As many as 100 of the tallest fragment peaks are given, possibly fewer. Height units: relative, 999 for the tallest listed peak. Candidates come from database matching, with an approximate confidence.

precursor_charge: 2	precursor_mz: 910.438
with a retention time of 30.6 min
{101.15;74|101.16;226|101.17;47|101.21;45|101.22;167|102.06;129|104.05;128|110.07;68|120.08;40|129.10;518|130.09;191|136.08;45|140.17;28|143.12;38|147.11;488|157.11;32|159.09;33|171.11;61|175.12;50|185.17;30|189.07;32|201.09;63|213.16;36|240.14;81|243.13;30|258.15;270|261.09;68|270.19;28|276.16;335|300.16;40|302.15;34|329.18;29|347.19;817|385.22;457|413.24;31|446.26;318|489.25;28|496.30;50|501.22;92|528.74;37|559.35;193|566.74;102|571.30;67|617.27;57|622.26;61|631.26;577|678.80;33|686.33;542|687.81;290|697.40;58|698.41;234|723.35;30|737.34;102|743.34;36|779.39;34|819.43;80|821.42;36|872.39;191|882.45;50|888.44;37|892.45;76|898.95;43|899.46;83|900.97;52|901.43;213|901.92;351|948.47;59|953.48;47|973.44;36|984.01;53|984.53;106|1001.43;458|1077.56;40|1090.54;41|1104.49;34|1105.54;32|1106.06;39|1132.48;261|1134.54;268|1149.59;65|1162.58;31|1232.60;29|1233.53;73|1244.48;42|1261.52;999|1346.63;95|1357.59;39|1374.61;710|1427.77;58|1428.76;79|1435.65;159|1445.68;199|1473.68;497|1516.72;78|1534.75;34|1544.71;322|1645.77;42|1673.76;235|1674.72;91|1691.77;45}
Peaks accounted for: 147.11 (y(1) +K) | 276.16 (y(2) +E) | 347.19 (y(3) +A) | 446.26 (y(4) +V) | 559.35 (y(5) +L) | 819.43 (y(7) +ME) | 948.47 (y(8) +E) | 1134.54 (y(10) +GE) | 1435.65 (y(12) +WD) | 270.19 (b(2) +RI) | 385.22 (b(3) +D) | 571.30 (b(4) +W) | 686.33 (b(5) +D) | 743.34 (b(6) +G) | 872.39 (b(7) +E) | 1001.43 (b(8) +E) | 501.22 (b(8)^2) | 1132.48 (b(9) +M) | 566.74 (b(9)^2) | 1261.52 (b(10) +E) | 631.26 (b(10)^2) | 1374.61 (b(11) +L) | 687.81 (b(11)^2) | 1473.68 (b(12) +V) | 737.34 (b(12)^2) | 1544.71 (b(13) +A) | 1673.76 (b(14) +E) | 129.10 (y(1)-H2O) | 130.09 (y(1)-NH3) | 258.15 (y(2)-H2O) | 329.18 (y(3)-H2O) | 1244.48 (b(10)-NH3) | 622.26 (b(10)-H2O^2) | 1357.59 (b(11)-NH3) | 678.80 (b(11)-H2O^2) | 973.44 (a(8)) | 1104.49 (a(9)) | 1233.53 (a(10)) | 1445.68 (a(12)) | 1516.72 (a(13)) | 1645.77 (a(14)) | 901.43 (p-H2O^2) | 901.92 (p-NH3^2) | 143.12 (int(VA-CO)) | 171.11 (int(VA)) | 185.17 (int(LV-CO)) | 201.09 (int(AE)) | 213.16 (int(LV)) | 243.13 (int(EL)) | 261.09 (int(EM)) | 300.16 (int(VAE)) | 413.24 (int(ELVA)) | 102.06 (Imm-E) | 104.05 (Imm-M) | 159.09 (Imm-W)
Peptide: RIDWDGEEMELVAEK (near certain)
Calculated monoisotopic mass: 1818.8458 Da | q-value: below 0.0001 | Taxon: Methanococcus maripaludis | Observed mass: 1818.861 Da | Order taken from the database: R1-I2

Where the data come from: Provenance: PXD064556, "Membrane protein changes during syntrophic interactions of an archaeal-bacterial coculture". The study's record names Nitratidesulfovibrio vulgaris str. Hildenborough and Methanococcus maripaludis S2. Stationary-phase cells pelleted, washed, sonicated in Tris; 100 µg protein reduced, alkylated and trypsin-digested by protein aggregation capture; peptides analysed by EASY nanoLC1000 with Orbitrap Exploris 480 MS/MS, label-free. Sample conditions: material: whole cells; medium: CCMA medium, anaerobic, 37 °C; time: stationary phase. Proteolytic enzyme: trypsin. MS instrument: Orbitrap Exploris 480 | fragmentation: HCD.